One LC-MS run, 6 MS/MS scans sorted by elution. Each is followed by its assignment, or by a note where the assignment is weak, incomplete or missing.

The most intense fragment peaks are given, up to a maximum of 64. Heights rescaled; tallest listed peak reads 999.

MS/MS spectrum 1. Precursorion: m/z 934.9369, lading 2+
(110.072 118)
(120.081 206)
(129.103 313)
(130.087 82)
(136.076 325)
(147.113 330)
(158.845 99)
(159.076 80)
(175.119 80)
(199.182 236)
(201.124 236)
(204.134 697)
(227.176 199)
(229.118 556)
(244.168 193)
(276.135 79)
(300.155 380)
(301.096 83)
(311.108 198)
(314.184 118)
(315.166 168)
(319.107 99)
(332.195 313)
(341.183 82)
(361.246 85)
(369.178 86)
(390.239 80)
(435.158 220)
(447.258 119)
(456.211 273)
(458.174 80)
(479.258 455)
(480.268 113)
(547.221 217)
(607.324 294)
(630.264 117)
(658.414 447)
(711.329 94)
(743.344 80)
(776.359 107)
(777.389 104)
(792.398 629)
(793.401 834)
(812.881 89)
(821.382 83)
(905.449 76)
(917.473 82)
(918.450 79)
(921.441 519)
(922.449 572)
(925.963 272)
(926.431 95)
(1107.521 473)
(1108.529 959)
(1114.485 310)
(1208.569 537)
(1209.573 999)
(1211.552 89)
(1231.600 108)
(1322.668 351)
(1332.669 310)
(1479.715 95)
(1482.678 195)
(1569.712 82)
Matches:
1. IDASC[Carbamidomethyl]LTWEGQQFQGK picked at isotope +1 (90%)
Modifications: carbamidomethylation on C5
Formula: C81H122N22O27S
Source protein: Nuclear transport factor 2 (NUTF2, P61970)
Organism: Homo sapiens
Assigned peaks:
(110.072 118) "none"
(120.081 206) "immonium F"
(129.103 313) "y1-H2O"
(130.087 82) "y1-NH3"
(136.076 325) "none"
(147.113 330) "y1"
(158.845 99) "none"
(159.076 80) "none"
(175.119 80) "none"
(199.182 236) "none"
(201.124 236) "a2"
(204.134 697) "y2"
(227.176 199) "none"
(229.118 556) "b2"
(244.168 193) "none"
(276.135 79) "none"
(300.155 380) "b3"
(301.096 83) "internal ASC[Carbamidomethyl]-H2O"
(311.108 198) "none"
(314.184 118) "y3-H2O"
(315.166 168) "y3-NH3"
(319.107 99) "internal ASC[Carbamidomethyl]"
(332.195 313) "y3"
(341.183 82) "none"
(361.246 85) "none"
(369.178 86) "b4-H2O"
(390.239 80) "none"
(435.158 220) "none"
(447.258 119) "none"
(456.211 273) "none"
(458.174 80) "none"
(479.258 455) "y4"
(480.268 113) "none"
(547.221 217) "b5"
(607.324 294) "y5"
(630.264 117) "none"
(658.414 447) "none"
(711.329 94) "none"
(743.344 80) "b7-H2O"
(776.359 107) "none"
(777.389 104) "none"
(792.398 629) "y7"
(793.401 834) "y7 isotope"
(812.881 89) "none"
(821.382 83) "none"
(905.449 76) "none"
(917.473 82) "none"
(918.450 79) "none"
(921.441 519) "y8"
(922.449 572) "y8 isotope"
(925.963 272) "none"
(926.431 95) "none"
(1107.521 473) "y9"
(1108.529 959) "y9 isotope"
(1114.485 310) "none"
(1208.569 537) "y10"
(1209.573 999) "y10 isotope"
(1211.552 89) "none"
(1231.600 108) "none"
(1322.668 351) "none"
(1332.669 310) "none"
(1479.715 95) "none"
(1482.678 195) "none"
(1569.712 82) "none"

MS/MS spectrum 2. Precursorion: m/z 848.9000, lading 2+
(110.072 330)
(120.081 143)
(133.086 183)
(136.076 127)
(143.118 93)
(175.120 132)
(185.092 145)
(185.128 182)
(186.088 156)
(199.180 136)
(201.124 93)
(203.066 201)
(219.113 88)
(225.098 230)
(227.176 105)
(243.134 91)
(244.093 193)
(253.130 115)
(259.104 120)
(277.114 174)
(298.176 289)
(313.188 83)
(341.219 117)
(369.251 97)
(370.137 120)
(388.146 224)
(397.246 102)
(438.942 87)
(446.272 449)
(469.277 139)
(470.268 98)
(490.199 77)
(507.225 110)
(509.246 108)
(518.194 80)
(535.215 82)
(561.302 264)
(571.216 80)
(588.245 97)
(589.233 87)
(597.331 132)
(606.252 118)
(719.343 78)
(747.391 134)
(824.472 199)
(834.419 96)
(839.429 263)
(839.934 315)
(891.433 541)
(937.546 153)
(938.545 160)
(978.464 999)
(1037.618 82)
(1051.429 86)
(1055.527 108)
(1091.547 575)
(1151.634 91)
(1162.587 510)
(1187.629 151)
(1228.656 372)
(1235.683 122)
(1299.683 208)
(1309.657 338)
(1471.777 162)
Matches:
1. SDGQFALSGSWDGTLR (99%)
Modifications: none
Formula: C73H109N21O26
Source protein: Small ribosomal subunit protein RACK1 (RACK1, P63244)
Organism: Homo sapiens
Assigned peaks:
(110.072 330) "none"
(120.081 143) "immonium F"
(133.086 183) "none"
(136.076 127) "none"
(143.118 93) "none"
(175.120 132) "y1"
(185.092 145) "none"
(185.128 182) "internal AL"
(186.088 156) "internal GQ"
(199.180 136) "none"
(201.124 93) "internal LS"
(203.066 201) "b2"
(219.113 88) "internal FA"
(225.098 230) "none"
(227.176 105) "none"
(243.134 91) "none"
(244.093 193) "none"
(253.130 115) "none"
(259.104 120) "none"
(277.114 174) "none"
(298.176 289) "none"
(313.188 83) "none"
(341.219 117) "none"
(369.251 97) "none"
(370.137 120) "b4-H2O"
(388.146 224) "b4"
(397.246 102) "none"
(438.942 87) "none"
(446.272 449) "y4"
(469.277 139) "none"
(470.268 98) "none"
(490.199 77) "none"
(507.225 110) "none"
(509.246 108) "none"
(518.194 80) "b5-NH3"
(535.215 82) "b5"
(561.302 264) "y5"
(571.216 80) "none"
(588.245 97) "b6-H2O"
(589.233 87) "none"
(597.331 132) "none"
(606.252 118) "b6"
(719.343 78) "b7"
(747.391 134) "none"
(824.472 199) "none"
(834.419 96) "y7"
(839.429 263) "none"
(839.934 315) "none"
(891.433 541) "y8"
(937.546 153) "none"
(938.545 160) "none"
(978.464 999) "y9"
(1037.618 82) "none"
(1051.429 86) "none"
(1055.527 108) "none"
(1091.547 575) "y10"
(1151.634 91) "none"
(1162.587 510) "y11"
(1187.629 151) "none"
(1228.656 372) "none"
(1235.683 122) "none"
(1299.683 208) "none"
(1309.657 338) "y12"
(1471.777 162) "none"

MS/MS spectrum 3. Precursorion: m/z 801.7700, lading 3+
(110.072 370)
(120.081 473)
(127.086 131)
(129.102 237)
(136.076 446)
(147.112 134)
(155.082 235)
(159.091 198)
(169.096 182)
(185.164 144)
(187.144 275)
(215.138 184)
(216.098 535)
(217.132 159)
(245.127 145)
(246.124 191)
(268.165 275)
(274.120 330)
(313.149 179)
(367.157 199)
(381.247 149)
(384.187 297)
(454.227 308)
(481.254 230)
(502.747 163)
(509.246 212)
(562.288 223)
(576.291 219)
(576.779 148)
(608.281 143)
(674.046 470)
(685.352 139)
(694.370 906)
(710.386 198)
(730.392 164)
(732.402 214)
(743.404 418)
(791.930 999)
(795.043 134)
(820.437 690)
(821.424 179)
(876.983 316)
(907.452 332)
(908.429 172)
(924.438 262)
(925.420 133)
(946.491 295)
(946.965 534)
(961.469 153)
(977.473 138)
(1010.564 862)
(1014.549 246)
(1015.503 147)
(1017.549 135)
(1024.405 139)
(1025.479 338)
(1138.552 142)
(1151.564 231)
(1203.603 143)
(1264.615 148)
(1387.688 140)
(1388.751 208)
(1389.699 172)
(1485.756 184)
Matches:
1. TNPAPGILGPPPPSFHLGGPAVGPR (90%)
Modifications: none
Formula: C111H171N31O29
Source protein: Matrin-3 (MATR3, P43243)
Organism: Homo sapiens
Assigned peaks:
(110.072 370) "immonium H"
(120.081 473) "immonium F"
(127.086 131) "none"
(129.102 237) "none"
(136.076 446) "none"
(147.112 134) "none"
(155.082 235) "none"
(159.091 198) "none"
(169.096 182) "none"
(185.164 144) "none"
(187.144 275) "none"
(215.138 184) "none"
(216.098 535) "b2"
(217.132 159) "none"
(245.127 145) "none"
(246.124 191) "none"
(268.165 275) "internal PGI"
(274.120 330) "none"
(313.149 179) "b3"
(367.157 199) "b4-NH3"
(381.247 149) "internal PGIL"
(384.187 297) "b4"
(454.227 308) "none"
(481.254 230) "none"
(502.747 163) "none"
(509.246 212) "none"
(562.288 223) "none"
(576.291 219) "none"
(576.779 148) "none"
(608.281 143) "none"
(674.046 470) "none"
(685.352 139) "none"
(694.370 906) "none"
(710.386 198) "y8"
(730.392 164) "none"
(732.402 214) "none"
(743.404 418) "y15++"
(791.930 999) "y16++"
(795.043 134) "none"
(820.437 690) "y17++"
(821.424 179) "none"
(876.983 316) "y18++"
(907.452 332) "none"
(908.429 172) "none"
(924.438 262) "none"
(925.420 133) "none"
(946.491 295) "none"
(946.965 534) "none"
(961.469 153) "none"
(977.473 138) "none"
(1010.564 862) "y21++"
(1014.549 246) "none"
(1015.503 147) "none"
(1017.549 135) "none"
(1024.405 139) "none"
(1025.479 338) "none"
(1138.552 142) "none"
(1151.564 231) "none"
(1203.603 143) "none"
(1264.615 148) "none"
(1387.688 140) "none"
(1388.751 208) "y14"
(1389.699 172) "none"
(1485.756 184) "none"

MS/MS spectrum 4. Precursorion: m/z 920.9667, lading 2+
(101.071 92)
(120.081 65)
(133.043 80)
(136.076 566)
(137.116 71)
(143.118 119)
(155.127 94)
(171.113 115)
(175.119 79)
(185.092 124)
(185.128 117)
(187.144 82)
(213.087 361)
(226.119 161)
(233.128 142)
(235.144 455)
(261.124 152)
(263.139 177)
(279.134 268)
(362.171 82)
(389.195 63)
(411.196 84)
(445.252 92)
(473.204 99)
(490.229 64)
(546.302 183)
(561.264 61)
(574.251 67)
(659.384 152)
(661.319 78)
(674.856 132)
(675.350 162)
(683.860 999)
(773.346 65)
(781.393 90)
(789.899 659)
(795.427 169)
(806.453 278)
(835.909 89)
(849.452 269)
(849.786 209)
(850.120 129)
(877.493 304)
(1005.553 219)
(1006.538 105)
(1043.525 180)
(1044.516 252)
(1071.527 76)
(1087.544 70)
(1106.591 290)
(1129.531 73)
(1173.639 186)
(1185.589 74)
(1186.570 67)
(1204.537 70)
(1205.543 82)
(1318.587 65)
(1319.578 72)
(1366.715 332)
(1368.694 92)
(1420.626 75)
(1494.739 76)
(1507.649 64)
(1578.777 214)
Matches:
1. YVPDPYTQAFLTQAAR (99%)
Modifications: none
Formula: C85H125N21O25
Source protein: C-type mannose receptor 2 (MRC2, Q9UBG0)
Organism: Homo sapiens
Assigned peaks:
(101.071 92) "immonium Q"
(120.081 65) "immonium F"
(133.043 80) "none"
(136.076 566) "immonium Y"
(137.116 71) "none"
(143.118 119) "none"
(155.127 94) "none"
(171.113 115) "none"
(175.119 79) "y1"
(185.092 124) "internal PD-CO"
(185.128 117) "none"
(187.144 82) "none"
(213.087 361) "internal PD"
(226.119 161) "none"
(233.128 142) "internal PY-CO"
(235.144 455) "a2"
(261.124 152) "internal PY"
(263.139 177) "b2"
(279.134 268) "none"
(362.171 82) "internal PYT"
(389.195 63) "none"
(411.196 84) "none"
(445.252 92) "y4"
(473.204 99) "internal PDPY"
(490.229 64) "internal PYTQ"
(546.302 183) "y5"
(561.264 61) "internal PYTQA"
(574.251 67) "internal PDPYT"
(659.384 152) "y6"
(661.319 78) "none"
(674.856 132) "y12-H2O++"
(675.350 162) "y12-NH3++"
(683.860 999) "y12++"
(773.346 65) "none"
(781.393 90) "y14-NH3++"
(789.899 659) "y14++"
(795.427 169) "none"
(806.453 278) "y7"
(835.909 89) "none"
(849.452 269) "none"
(849.786 209) "none"
(850.120 129) "none"
(877.493 304) "y8"
(1005.553 219) "y9"
(1006.538 105) "none"
(1043.525 180) "none"
(1044.516 252) "none"
(1071.527 76) "none"
(1087.544 70) "none"
(1106.591 290) "y10"
(1129.531 73) "none"
(1173.639 186) "none"
(1185.589 74) "none"
(1186.570 67) "none"
(1204.537 70) "none"
(1205.543 82) "none"
(1318.587 65) "none"
(1319.578 72) "none"
(1366.715 332) "y12"
(1368.694 92) "none"
(1420.626 75) "none"
(1494.739 76) "none"
(1507.649 64) "none"
(1578.777 214) "none"

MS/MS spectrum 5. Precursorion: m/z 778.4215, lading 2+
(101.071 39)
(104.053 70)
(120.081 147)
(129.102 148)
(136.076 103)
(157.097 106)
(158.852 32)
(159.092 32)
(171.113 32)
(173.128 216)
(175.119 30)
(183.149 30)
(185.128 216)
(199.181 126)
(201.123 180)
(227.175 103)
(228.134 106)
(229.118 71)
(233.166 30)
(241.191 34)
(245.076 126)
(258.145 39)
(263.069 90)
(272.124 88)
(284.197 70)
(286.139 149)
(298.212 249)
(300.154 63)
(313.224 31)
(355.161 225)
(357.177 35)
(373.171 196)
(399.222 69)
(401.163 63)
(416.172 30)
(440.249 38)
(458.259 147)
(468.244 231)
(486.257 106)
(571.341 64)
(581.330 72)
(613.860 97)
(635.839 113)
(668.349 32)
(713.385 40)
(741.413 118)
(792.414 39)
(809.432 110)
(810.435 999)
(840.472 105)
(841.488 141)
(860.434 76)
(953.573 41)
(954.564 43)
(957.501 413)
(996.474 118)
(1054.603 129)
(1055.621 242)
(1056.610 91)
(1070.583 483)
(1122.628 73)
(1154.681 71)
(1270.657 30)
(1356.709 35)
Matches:
1. [Carbamyl]-QAELLFPVRGPER picked at isotope +1 (45%)
Assigned peaks:
(101.071 39) "immonium Q"
(104.053 70) "none"
(120.081 147) "immonium F"
(129.102 148) "none"
(136.076 103) "none"
(157.097 106) "none"
(158.852 32) "none"
(159.092 32) "none"
(171.113 32) "none"
(173.128 216) "none"
(175.119 30) "y1"
(183.149 30) "none"
(185.128 216) "none"
(199.181 126) "none"
(201.123 180) "none"
(227.175 103) "none"
(228.134 106) "none"
(229.118 71) "none"
(233.166 30) "none"
(241.191 34) "none"
(245.076 126) "none"
(258.145 39) "none"
(263.069 90) "none"
(272.124 88) "none"
(284.197 70) "none"
(286.139 149) "none"
(298.212 249) "none"
(300.154 63) "none"
(313.224 31) "none"
(355.161 225) "none"
(357.177 35) "none"
(373.171 196) "none"
(399.222 69) "none"
(401.163 63) "none"
(416.172 30) "none"
(440.249 38) "none"
(458.259 147) "none"
(468.244 231) "none"
(486.257 106) "none"
(571.341 64) "none"
(581.330 72) "none"
(613.860 97) "none"
(635.839 113) "none"
(668.349 32) "none"
(713.385 40) "none"
(741.413 118) "none"
(792.414 39) "none"
(809.432 110) "none"
(810.435 999) "none"
(840.472 105) "none"
(841.488 141) "none"
(860.434 76) "none"
(953.573 41) "none"
(954.564 43) "none"
(957.501 413) "none"
(996.474 118) "none"
(1054.603 129) "none"
(1055.621 242) "none"
(1056.610 91) "none"
(1070.583 483) "none"
(1122.628 73) "none"
(1154.681 71) "none"
(1270.657 30) "none"
(1356.709 35) "none"

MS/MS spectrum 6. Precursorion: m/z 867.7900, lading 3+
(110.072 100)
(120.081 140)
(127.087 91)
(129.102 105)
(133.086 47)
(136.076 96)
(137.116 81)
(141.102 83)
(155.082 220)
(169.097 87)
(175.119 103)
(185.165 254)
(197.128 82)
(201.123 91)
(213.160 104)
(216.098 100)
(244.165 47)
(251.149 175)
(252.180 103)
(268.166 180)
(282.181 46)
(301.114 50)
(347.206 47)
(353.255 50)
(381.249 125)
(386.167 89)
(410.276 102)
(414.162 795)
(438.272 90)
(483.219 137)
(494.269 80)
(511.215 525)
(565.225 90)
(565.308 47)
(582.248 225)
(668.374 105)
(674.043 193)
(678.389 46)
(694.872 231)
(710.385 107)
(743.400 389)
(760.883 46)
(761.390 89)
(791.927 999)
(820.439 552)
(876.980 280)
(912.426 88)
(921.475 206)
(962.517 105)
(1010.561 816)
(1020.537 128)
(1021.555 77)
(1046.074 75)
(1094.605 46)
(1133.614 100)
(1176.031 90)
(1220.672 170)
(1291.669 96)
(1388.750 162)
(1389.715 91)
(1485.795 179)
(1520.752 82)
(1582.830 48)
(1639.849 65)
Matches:
1. [Gln->pyro-Glu]-QSTNPAPGILGPPPPSFHLGGPAVGPR (90%)
Modifications: cyclisation to pyroglutamate on the N-terminus
Formula: C119H181N33O33
Source protein: Matrin-3 (MATR3, P43243)
Organism: Homo sapiens
Assigned peaks:
(110.072 100) "immonium H"
(120.081 140) "immonium F"
(127.087 91) "internal PG-CO"
(129.102 105) "none"
(133.086 47) "none"
(136.076 96) "none"
(137.116 81) "none"
(141.102 83) "internal PA-CO"
(155.082 220) "internal PG"
(169.097 87) "internal PA"
(175.119 103) "y1"
(185.165 254) "none"
(197.128 82) "none"
(201.123 91) "none"
(213.160 104) "none"
(216.098 100) "internal TN"
(244.165 47) "none"
(251.149 175) "internal HL"
(252.180 103) "none"
(268.166 180) "internal PGI"
(282.181 46) "none"
(301.114 50) "none"
(347.206 47) "none"
(353.255 50) "none"
(381.249 125) "internal PGIL"
(386.167 89) "a4"
(410.276 102) "none"
(414.162 795) "b4"
(438.272 90) "internal PGILG"
(483.219 137) "a5"
(494.269 80) "none"
(511.215 525) "b5"
(565.225 90) "b6-NH3"
(565.308 47) "none"
(582.248 225) "b6"
(668.374 105) "none"
(674.043 193) "none"
(678.389 46) "none"
(694.872 231) "y14++"
(710.385 107) "y8"
(743.400 389) "y15++"
(760.883 46) "none"
(761.390 89) "none"
(791.927 999) "y16++"
(820.439 552) "y17++"
(876.980 280) "y18++"
(912.426 88) "none"
(921.475 206) "none"
(962.517 105) "none"
(1010.561 816) "y21++"
(1020.537 128) "none"
(1021.555 77) "none"
(1046.074 75) "y22++"
(1094.605 46) "y23++"
(1133.614 100) "none"
(1176.031 90) "none"
(1220.672 170) "none"
(1291.669 96) "none"
(1388.750 162) "y14"
(1389.715 91) "b15-H2O"
(1485.795 179) "y15"
(1520.752 82) "none"
(1582.830 48) "none"
(1639.849 65) "none"

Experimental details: The sample derives from Homo sapiens. Fragment ions were generated by HCD.